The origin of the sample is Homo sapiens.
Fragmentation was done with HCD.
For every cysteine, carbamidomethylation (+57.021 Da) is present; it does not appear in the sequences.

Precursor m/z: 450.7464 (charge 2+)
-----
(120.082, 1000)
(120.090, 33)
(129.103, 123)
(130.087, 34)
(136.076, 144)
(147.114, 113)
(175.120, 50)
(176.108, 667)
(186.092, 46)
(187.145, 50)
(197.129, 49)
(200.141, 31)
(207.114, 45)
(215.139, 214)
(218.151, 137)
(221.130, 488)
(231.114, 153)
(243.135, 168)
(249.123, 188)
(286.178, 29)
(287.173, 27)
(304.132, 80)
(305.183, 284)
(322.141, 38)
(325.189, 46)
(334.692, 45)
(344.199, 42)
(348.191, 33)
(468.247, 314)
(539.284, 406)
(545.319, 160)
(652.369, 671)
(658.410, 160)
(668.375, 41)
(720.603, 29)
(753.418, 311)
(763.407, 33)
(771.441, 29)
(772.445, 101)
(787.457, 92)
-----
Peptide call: FTLAYSAK (very strong, 99%)
Share of listed intensity explained: 74%
Bond coverage: 7 of 7
Organism: Homo sapiens
Observed mass: 899.478 Da
Labelled peaks: immonium F 120.082, y6 652.369, a2 221.130, y5 539.284, y4 468.247, y7 753.418, y3 305.183, TL internal 215.139, b2 249.123, b2-H2O 231.114, immonium Y 136.076, y2 218.151, y1-H2O 129.103, y1 147.114, AYS-H2O internal 304.132, TL-CO internal 187.145, TL-H2O internal 197.129, b3-H2O 344.199, AYS internal 322.141, y1-NH3 130.087, LAY internal 348.191, y2-H2O 200.141, TLA internal 286.178, y3-H2O 287.173